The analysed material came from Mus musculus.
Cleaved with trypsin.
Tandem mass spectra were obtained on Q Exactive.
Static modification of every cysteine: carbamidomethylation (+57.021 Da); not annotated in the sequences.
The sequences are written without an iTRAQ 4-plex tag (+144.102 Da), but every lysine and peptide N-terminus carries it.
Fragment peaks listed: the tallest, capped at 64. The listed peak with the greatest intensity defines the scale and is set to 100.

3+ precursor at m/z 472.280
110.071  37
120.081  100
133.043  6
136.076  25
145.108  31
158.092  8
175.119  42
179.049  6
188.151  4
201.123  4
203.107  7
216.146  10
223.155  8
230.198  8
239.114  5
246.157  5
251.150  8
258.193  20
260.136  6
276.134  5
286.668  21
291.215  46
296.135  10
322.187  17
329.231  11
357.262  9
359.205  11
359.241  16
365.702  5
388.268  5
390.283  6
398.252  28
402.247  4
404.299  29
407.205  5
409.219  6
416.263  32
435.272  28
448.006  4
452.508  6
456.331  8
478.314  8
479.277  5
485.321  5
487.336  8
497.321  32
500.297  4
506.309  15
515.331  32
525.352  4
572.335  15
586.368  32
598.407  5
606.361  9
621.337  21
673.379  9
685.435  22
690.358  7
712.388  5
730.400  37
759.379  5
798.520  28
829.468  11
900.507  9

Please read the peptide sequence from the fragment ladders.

From precursor m/z 472.280 and charge 3+, the neutral mass comes to 1413.818 Da.

Take water plus a proton (19.018) as the start and read the y series from the C-terminus:
y1 175.119: +156.101 = R
y2 322.187: +147.068 = F
y3 435.272: +113.085 = L/I
y4 572.335: +137.063 = H
y5 673.379: +101.044 = T
y6 730.400: +57.021 = G
y7 829.468: +99.068 = V
y8 900.507: +71.039 = A
Step from the last y ion to MH+: 514.32 = an unresolved gap

b ladder (N-terminus first), start = proton (1.007):
b1 216.146: +215.139 = A with the terminal +144.10
b2 329.231: +113.085 = L/I
b3 416.263: +87.032 = S
b4 515.331: +99.068 = V
b5 586.368: +71.037 = A
b6 685.435: +99.067 = V

Peptide match ALSVAVGTHIFR; calc. mass 1413.821 Da. The mass differences alone cannot distinguish L from I.

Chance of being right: 99%
Peak assignments: 110.07 -> immonium H; 120.08 -> immonium F; 145.11 -> cleaved tag; 158.09 -> y1-NH3; 175.12 -> y1; 188.15 -> a1; 201.12 -> int(LS); 216.15 -> b1; 223.16 -> int(HI-CO); 239.11 -> int(TH); 251.15 -> int(HI); 286.67 -> y4++; 296.14 -> int(GTH); 322.19 -> y2; 329.23 -> b2; 365.70 -> y6++; 388.27 -> a3; 398.25 -> b3-H2O; 409.22 -> int(GTHI); 416.26 -> b3; 435.27 -> y3; 487.34 -> a4; 497.32 -> b4-H2O; 515.33 -> b4; 572.34 -> y4; 586.37 -> b5; 673.38 -> y5; 685.44 -> b6; 712.39 -> y6-H2O; 730.40 -> y6; 829.47 -> y7; 900.51 -> y8